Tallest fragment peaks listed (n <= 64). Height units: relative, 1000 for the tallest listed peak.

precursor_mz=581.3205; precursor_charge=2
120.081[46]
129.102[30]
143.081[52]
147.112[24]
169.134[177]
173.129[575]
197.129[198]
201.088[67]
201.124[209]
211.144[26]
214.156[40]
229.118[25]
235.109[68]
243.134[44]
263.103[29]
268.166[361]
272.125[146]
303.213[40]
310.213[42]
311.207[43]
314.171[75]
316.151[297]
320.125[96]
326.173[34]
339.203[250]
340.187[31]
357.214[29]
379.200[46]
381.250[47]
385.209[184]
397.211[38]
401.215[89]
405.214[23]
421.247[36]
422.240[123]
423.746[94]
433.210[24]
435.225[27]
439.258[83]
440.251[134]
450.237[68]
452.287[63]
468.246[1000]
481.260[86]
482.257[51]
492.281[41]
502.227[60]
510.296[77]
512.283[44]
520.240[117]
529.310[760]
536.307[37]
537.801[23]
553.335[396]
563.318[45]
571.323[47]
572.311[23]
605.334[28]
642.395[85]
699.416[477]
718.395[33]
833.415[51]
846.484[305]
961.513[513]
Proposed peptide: SLDFGIPERK
Match probability: 0.50
Close rivals: SIDFGIPERK (prob. 0.50)
The sequence fits with Ile and with Leu.
Measured neutral mass: 1160.626 Da
What each peak is (best match): [(529.310, "y4"), (173.129, "a2"), (961.513, "y8"), (699.416, "y6"), (268.166, "int GIP"), (846.484, "y7"), (316.151, "b3"), (201.124, "b2"), (520.240, "b5"), (320.125, "int DFG"), (423.746, "y7²⁺"), (481.260, "y8²⁺"), (642.395, "y5"), (235.109, "int DF-CO"), (502.227, "b5-H2O"), (120.081, "imm F"), (512.283, "y4-NH3"), (303.213, "y2"), (397.211, "int GIPE"), (340.187, "int IPE"), (129.102, "y1-H2O"), (263.103, "int DF"), (211.144, "int IP"), (229.118, "int LD"), (433.210, "int LDFG"), (147.112, "y1"), (572.311, "prec-H2O²⁺"), (537.801, "y9²⁺")]

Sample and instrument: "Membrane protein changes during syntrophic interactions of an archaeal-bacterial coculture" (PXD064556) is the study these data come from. Species in the dataset: Nitratidesulfovibrio vulgaris str. Hildenborough and Methanococcus maripaludis S2. Sample details: treatment: monoculture; material: whole cells; medium: CCMA medium, anaerobic, 37 °C; time: stationary phase. Digestion protease: trypsin. The mass spectrometer used was Orbitrap Exploris 480, with HCD as the fragmentation method.